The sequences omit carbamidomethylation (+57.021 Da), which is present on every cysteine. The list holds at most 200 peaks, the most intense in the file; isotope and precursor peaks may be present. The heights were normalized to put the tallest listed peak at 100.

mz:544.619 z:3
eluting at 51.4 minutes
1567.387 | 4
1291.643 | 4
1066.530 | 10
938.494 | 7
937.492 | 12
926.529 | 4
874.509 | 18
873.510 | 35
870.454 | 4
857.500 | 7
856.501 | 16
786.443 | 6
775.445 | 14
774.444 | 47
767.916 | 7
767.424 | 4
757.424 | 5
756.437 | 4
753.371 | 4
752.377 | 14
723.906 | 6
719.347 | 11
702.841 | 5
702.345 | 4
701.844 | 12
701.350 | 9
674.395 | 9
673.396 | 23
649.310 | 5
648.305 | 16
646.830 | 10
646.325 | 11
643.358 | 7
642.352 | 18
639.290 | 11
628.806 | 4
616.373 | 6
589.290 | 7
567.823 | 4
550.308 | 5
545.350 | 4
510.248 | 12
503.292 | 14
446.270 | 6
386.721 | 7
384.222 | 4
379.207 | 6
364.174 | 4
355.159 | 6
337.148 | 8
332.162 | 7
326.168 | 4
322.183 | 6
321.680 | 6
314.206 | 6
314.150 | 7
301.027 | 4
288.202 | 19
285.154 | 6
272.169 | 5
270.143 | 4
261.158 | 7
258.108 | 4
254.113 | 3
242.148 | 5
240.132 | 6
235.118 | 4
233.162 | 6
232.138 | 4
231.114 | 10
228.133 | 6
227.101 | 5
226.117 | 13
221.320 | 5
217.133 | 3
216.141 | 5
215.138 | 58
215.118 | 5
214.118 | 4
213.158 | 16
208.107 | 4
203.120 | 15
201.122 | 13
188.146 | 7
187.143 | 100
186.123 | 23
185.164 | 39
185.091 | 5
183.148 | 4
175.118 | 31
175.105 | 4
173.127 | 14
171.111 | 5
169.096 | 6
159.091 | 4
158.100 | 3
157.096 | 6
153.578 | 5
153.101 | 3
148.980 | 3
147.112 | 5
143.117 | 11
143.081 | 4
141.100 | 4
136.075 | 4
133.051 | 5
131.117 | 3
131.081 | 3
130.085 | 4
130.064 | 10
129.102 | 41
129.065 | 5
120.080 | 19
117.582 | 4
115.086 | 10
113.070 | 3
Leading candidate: VLQPQEGKIEMFGR
How sure: 99%
Other possibilities: none
Formula: C72H118N20O21S; Explained intensity: 22%; Bond coverage: 10 of 13; Protein's organism: Nitrospira moscoviensis; Observed mass: 1630.835 Da; Residues the ladder does not order: V1-L2, P4-Q5, G7-K8
Explained peaks: a2 = 185.16 | y1 = 175.12 | imm F = 120.08 | b2 = 213.16 | y6 = 752.38 | y8 = 937.49 | y4 = 510.25 | y12-NH3^2 = 701.84 | y5 = 639.29 | y11^2 = 646.33 | y9 = 1066.53 | y11^2+i = 646.83 | y12-H2O^2 = 701.35 | int(PQE-H2O) = 337.15 | y10-NH3^2 = 589.29 | y8+i = 938.49 | int(PQE) = 355.16 | y3 = 379.21 | y12-NH3^2+2i = 702.84 | y11 = 1291.64 | y12-NH3^2+i = 702.35 | y2 = 232.14

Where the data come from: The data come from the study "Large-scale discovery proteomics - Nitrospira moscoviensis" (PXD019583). Sample origin: Nitrospira moscoviensis. Conditions of this sample: run type: fraction series; strain: M-1; genome: NZ_CP011801.1; material: cells; medium: NOB mineral salts medium with nitrite; setting: membrane bioreactor, steady state; extract: soluble protein fraction, high pH reversed-phase fractionated; fraction: high pH fraction 6. The protein sample was treated with trypsin for digestion. Instrument used: Q Exactive.